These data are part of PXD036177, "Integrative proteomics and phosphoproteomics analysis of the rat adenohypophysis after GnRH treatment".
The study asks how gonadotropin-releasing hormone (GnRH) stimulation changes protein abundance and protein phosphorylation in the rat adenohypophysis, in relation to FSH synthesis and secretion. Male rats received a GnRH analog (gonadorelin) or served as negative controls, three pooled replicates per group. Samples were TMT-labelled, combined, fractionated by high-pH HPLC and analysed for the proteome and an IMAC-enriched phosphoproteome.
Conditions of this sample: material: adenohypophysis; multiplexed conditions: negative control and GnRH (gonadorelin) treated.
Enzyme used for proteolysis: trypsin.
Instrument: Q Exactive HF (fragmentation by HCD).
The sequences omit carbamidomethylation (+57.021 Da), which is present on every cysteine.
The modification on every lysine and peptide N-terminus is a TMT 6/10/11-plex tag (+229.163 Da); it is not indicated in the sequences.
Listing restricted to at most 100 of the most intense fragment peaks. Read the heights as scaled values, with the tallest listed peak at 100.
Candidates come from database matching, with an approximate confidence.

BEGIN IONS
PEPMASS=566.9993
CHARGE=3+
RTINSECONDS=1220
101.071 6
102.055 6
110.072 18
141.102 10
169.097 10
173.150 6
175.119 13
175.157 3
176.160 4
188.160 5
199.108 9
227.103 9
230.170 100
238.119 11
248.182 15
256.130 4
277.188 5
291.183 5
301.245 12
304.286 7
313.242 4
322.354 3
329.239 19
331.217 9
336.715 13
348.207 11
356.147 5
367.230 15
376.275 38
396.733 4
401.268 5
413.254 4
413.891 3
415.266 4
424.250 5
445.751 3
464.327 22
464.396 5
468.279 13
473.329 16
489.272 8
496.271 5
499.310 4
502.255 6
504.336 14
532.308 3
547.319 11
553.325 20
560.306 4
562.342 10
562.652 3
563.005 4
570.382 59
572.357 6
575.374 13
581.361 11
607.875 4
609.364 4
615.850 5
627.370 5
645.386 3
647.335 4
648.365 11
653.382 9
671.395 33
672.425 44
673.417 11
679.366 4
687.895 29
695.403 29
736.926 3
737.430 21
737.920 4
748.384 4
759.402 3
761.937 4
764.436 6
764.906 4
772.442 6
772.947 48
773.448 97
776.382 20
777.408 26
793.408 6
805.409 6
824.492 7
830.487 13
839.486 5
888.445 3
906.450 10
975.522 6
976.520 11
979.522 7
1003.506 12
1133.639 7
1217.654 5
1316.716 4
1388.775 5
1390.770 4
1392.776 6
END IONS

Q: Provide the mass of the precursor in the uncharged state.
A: The value is 1697.976 Da, the product of (m/z − 1.00728) and 3.

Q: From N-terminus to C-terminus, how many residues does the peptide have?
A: 13 residues in total.

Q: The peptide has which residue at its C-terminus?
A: Lysine, symbol K.

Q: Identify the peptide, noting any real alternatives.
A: TPAATPASTPAQK
Est. probability: 99%
Alternative assignments: none close

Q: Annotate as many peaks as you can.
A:
  230.170 tag ion
  672.425 y4
  376.275 y1
  671.395 b5
  504.336 y2
  336.715 y4++
  575.374 y3
  331.217 b1
  653.382 b5-H2O
  101.071 Imm-Q
  839.486 b7
  499.310 b3

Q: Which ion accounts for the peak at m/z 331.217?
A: The identity of the m/z 331.217 peak is b1: the first residue (T), charge 1+.